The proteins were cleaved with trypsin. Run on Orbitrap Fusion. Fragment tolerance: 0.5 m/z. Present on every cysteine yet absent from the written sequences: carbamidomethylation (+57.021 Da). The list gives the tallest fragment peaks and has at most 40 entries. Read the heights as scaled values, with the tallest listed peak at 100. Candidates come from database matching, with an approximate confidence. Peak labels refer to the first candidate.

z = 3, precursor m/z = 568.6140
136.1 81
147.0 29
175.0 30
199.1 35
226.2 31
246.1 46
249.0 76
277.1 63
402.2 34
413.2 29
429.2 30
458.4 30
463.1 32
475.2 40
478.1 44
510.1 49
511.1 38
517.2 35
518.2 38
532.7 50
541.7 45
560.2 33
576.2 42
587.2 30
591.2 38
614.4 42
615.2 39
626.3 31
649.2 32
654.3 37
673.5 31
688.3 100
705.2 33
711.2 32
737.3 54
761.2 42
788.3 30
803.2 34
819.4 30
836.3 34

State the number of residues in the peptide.
Length: 15 residues.

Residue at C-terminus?
R (arginine).

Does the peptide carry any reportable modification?
No modification to report.

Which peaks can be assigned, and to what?
175.0 -> y1 | 246.1 -> y2 | 402.2 -> b7²⁺ or y7²⁺ | 413.2 -> b4-NH3 | 591.2 -> y5 | 673.5 -> b12²⁺ | 688.3 -> y6 | 788.3 -> y14²⁺ | 803.2 -> b7

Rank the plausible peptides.
QISTDEEVNPMTLAR (secure, 99%)

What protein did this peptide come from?
ORF2 (Tery_4141, Q9KJL5), residues 56 to 70.